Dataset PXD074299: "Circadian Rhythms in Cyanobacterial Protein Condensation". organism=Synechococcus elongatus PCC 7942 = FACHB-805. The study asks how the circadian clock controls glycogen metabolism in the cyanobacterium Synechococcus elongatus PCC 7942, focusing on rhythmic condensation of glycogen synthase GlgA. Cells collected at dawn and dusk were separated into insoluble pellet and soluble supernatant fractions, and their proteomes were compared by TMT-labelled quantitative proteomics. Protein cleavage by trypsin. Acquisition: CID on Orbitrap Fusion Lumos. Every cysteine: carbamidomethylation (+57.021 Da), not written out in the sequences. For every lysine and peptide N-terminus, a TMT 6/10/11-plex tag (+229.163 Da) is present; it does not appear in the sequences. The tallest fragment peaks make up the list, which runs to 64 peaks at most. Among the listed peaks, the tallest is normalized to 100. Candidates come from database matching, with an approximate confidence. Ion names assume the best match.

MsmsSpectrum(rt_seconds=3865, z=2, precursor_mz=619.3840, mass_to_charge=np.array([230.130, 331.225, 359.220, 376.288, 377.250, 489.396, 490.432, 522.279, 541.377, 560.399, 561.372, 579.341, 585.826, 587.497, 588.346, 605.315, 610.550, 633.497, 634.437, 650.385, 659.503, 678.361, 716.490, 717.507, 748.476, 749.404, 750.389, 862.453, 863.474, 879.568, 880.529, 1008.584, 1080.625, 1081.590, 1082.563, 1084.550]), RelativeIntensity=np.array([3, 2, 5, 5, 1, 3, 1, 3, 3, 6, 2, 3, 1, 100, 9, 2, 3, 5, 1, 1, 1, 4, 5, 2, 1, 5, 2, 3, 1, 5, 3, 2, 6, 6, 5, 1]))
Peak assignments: y3+ (560.399); y6+ (879.568); y1+ (376.288); b5+ (749.404); b1+ (359.220); y5+ (716.490); b4+ (678.361); b6+ (862.453); b2+ (522.279); a1+ (331.225)
Candidate: EYGVAIK
Est. probability: 0.99
Elemental formula: C52[13C]8H98N10[15N]2O15
Mass error: +4.1 ppm
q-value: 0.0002